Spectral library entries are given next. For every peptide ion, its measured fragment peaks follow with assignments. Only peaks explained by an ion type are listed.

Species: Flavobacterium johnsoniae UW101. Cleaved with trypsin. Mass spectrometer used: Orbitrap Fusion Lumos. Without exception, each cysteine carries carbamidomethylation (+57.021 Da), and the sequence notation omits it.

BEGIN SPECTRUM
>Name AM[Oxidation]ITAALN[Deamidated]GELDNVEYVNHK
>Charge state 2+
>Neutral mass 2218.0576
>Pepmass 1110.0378
#m/z | norm. int. | annotation
1531.70 | 999 | y13
219.08 | 767 | b2
1416.68 | 605 | y12
1002.50 | 505 | y8
660.35 | 396 | y5
1513.69 | 386 | y13-18
398.21 | 372 | y3
575.29 | 355 | b6
789.39 | 343 | y6
415.20 | 290 | b4-18
1644.80 | 286 | y14
284.17 | 273 | y2
433.21 | 262 | b4
357.21 | 239 | ITAA internal
1117.53 | 219 | y9
511.29 | 219 | b6-64
215.14 | 185 | IT internal
497.28 | 183 | y4
261.13 | 175 | M[Oxidation]I internal
332.16 | 141 | b3
END SPECTRUM
Posterior probability: 0.99

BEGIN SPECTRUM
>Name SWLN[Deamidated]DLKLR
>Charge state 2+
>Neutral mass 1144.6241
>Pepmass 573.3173
#m/z | norm. int. | annotation
872.52 | 999 | y7
246.12 | 679 | a2
759.43 | 663 | y6
274.12 | 592 | b2
644.41 | 263 | y5
529.38 | 200 | y4
175.12 | 105 | y1
416.30 | 71 | y3
159.09 | 67 | imm(W)
436.76 | 60 | y7^2+
288.20 | 57 | y2
854.51 | 43 | y7-18
344.15 | 35 | LN[Deamidated]D internal
855.50 | 27 | y7-17
380.22 | 26 | y6^2+
741.42 | 26 | y6-18
529.80 | 24 | y8^2+
END SPECTRUM
Posterior probability: 0.99